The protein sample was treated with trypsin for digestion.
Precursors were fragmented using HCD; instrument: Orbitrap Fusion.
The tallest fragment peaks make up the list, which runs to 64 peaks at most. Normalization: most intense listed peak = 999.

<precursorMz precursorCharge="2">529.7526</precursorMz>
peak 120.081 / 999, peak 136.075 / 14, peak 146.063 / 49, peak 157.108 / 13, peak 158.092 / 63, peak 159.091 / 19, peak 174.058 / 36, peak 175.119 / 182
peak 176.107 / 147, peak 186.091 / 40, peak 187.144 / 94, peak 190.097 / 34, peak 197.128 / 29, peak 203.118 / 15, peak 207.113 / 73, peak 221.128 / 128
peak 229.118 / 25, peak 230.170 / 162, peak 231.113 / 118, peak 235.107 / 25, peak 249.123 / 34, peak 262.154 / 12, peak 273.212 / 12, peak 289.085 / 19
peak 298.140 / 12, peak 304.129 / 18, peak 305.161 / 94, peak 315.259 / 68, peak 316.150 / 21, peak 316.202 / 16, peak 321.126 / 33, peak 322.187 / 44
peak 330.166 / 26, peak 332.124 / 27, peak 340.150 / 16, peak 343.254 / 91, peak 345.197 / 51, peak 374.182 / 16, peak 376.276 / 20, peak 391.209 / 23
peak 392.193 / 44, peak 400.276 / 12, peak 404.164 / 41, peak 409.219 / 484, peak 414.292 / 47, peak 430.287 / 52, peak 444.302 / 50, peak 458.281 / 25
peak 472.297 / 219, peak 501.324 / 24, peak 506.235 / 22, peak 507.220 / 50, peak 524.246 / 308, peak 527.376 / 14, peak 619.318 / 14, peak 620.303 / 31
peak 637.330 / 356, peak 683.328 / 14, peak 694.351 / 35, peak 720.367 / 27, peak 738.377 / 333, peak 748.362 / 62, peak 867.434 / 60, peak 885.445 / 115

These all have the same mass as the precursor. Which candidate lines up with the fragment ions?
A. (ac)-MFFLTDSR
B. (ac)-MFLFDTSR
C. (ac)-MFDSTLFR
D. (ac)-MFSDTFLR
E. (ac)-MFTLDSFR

(ac)-MFTLDSFR, option E. Tally of matched b and y ions: 6 for A, 6 for B, 6 for C, 5 for D and 9 for E.

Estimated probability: 99%
Interpreted peaks:
m/z 120.081: imm(F)
m/z 409.219: y3
m/z 637.330: y5
m/z 738.377: y6
m/z 524.246: y4
m/z 175.119: y1
m/z 221.128: FT-CO internal
m/z 231.113: FT-H2O internal
m/z 885.445: y7
m/z 305.161: y2-NH3
m/z 207.113: SF-CO internal
m/z 158.092: y1-NH3
m/z 867.434: y7-H2O
m/z 507.220: y4-NH3
m/z 146.063: a1
m/z 322.187: y2
m/z 392.193: y3-NH3
m/z 404.164: b3-H2O
m/z 174.058: b1
m/z 249.123: FT internal
m/z 321.126: b2
m/z 620.303: y5-NH3
m/z 720.367: y6-H2O
m/z 330.166: TLD internal
m/z 235.107: SF internal
m/z 229.118: LD internal
m/z 391.209: y3-H2O
m/z 506.235: y4-H2O
m/z 316.150: LDS internal
m/z 619.318: y5-H2O
m/z 157.108: y1-H2O
m/z 298.140: LDS-H2O internal